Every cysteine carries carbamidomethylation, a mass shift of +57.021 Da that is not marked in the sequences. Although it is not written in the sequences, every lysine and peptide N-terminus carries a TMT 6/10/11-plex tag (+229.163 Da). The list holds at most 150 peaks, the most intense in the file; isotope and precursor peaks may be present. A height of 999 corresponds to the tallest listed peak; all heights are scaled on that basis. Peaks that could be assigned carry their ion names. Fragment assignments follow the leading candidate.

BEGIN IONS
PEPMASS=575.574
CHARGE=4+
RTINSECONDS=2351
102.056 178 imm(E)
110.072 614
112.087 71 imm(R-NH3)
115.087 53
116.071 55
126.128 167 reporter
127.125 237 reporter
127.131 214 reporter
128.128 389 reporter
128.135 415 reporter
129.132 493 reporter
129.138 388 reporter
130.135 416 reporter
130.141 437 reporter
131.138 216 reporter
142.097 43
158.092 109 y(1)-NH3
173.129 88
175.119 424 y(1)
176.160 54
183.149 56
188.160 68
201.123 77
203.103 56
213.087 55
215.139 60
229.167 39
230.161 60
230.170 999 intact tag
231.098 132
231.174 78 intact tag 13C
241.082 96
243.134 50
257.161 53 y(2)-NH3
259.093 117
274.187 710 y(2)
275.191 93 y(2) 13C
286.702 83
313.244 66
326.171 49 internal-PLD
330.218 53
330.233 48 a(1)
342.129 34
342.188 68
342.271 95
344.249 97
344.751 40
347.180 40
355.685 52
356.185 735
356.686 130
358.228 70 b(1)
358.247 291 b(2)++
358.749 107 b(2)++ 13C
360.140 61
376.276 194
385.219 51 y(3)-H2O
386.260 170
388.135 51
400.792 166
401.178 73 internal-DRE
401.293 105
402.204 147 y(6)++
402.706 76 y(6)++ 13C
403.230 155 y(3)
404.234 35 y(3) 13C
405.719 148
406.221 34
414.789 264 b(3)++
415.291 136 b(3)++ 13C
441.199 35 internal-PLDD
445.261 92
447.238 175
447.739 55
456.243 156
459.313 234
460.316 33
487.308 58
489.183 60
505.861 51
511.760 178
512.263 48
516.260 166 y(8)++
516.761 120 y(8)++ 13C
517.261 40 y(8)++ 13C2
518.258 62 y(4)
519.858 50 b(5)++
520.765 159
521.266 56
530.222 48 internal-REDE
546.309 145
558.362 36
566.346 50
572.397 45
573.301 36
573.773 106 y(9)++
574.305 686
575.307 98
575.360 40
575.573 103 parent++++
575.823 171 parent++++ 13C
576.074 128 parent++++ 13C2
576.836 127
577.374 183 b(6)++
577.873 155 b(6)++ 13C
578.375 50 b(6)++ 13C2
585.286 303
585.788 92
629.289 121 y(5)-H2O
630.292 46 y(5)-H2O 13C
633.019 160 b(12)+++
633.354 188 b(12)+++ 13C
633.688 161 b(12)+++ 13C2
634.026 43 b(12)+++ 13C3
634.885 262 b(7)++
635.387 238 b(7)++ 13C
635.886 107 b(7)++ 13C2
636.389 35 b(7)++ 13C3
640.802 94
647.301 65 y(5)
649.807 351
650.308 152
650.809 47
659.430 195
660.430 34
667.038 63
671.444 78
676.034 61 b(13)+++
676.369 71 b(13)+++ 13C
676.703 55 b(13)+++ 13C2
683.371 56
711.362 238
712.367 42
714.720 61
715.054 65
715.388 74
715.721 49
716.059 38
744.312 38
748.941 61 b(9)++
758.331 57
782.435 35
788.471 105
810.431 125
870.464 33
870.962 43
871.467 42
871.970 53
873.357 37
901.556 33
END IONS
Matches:
* QKLPLDDLDREDEVR - 99%
Mods: only the fixed ones
Chemical formula: C93[13C]8H169N25[15N]2O33
Theoretical neutral mass: 2298.2585 Da
Backbone bonds with an ion: 12 of 14
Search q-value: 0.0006
Source protein: Nuclear pore complex protein Nup107 (Nup107, Q8BH74)
Species: Mus musculus
Observed mass: 2298.267 Da

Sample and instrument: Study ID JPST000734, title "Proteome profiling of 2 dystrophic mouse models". The biological source of the sample is Mus musculus. Conditions of this sample: strain: C57BL/6 background; material: tibialis anterior muscle; health: mixed: healthy and Duchenne muscular dystrophy models; time: 16 weeks of age; multiplexed genotypes: wild type, mdx, mdx52 (3 mice each); fraction: IEF fraction 38. Proteins were cut into peptides with trypsin. The mass spectrometer used was Q Exactive, with HCD as the fragmentation method.